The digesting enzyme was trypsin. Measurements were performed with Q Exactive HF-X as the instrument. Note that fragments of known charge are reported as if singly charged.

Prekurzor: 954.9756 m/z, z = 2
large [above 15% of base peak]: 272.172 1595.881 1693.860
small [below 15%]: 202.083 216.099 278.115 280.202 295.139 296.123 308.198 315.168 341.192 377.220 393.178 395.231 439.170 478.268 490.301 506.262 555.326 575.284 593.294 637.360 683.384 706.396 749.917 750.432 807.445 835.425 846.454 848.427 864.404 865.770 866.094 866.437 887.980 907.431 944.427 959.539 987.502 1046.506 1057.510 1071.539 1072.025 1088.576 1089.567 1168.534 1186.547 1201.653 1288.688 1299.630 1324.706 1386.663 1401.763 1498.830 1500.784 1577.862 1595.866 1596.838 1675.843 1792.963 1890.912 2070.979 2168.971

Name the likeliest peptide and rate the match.
QSPPLSLEIYQTLS(+79.97)PR (0.99)

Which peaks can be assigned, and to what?
* 216.099 = b2
* 272.172 = y2
* 295.139 = b3-H2O
* 296.123 = b3-NH3
* 308.198 = internal PPL
* 341.192 = y3-H3PO4
* 393.178 = b4-NH3
* 395.231 = internal SPPL
* 439.170 = y3
* 506.262 = b5-NH3
* 555.326 = y5-H3PO4
* 593.294 = b6-NH3
* 637.360 = internal PPLSLE
* 683.384 = y6-H3PO4
* 749.917 = y13-H3PO4^2
* 750.432 = y13-H3PO4^2 isotope
* 835.425 = b8-NH3
* 846.454 = y7-H3PO4
* 944.427 = y7
* 959.539 = y8-H3PO4
* 1057.510 = y8
* 1088.576 = y9-H3PO4
* 1089.567 = y9-H3PO4 isotope
* 1168.534 = y9-H2O
* 1186.547 = y9
* 1201.653 = y10-H3PO4
* 1288.688 = y11-H3PO4
* 1299.630 = y10
* 1386.663 = y11
* 1401.763 = y12-H3PO4
* 1498.830 = y13-H3PO4
* 1595.881 = y14-H3PO4
* 1675.843 = y14-H2O
* 1693.860 = y14

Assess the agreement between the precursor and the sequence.
The expected m/z is 954.9770, making the error -1.4 ppm.

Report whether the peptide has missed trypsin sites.
Missed cleavages: none.